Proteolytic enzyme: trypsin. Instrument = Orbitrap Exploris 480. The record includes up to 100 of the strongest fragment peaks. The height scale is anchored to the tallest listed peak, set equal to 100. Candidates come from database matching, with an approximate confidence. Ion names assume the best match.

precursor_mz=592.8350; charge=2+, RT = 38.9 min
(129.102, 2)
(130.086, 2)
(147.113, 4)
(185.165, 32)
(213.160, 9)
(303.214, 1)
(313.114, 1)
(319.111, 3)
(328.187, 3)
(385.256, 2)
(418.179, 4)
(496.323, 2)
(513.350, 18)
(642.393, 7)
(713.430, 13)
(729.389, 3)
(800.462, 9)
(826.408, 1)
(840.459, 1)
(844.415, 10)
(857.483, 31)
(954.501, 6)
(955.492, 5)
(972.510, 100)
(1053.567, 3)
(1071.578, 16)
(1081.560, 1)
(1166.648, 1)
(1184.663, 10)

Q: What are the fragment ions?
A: y1-H2O (129.102) | y1-NH3 (130.086) | y1 (147.113) | a2 (185.165) | b2 (213.160) | y2 (303.214) | b3 (328.187) | y4-NH3 (496.323) | y4 (513.350) | y5 (642.393) | y6 (713.430) | y7 (800.462) | y8-NH3 (840.459) | y8 (857.483) | y9-H2O (954.501) | y9-NH3 (955.492) | y9 (972.510) | y10-H2O (1053.567) | y10 (1071.578) | precursor (1184.663)

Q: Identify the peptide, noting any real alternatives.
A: LVDGSAEPIRK, probability 99%

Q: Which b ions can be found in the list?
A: b2 and b3.

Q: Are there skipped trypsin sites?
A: The chain stayed uncut after R10, which makes 1.

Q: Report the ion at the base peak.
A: m/z 972.510 is due to y9, that is, the last 9 residues (DGSAEPIRK), charge 1+.

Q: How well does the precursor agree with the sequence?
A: The calculated m/z equals 592.8353; accordingly, the error equals -0.5 ppm.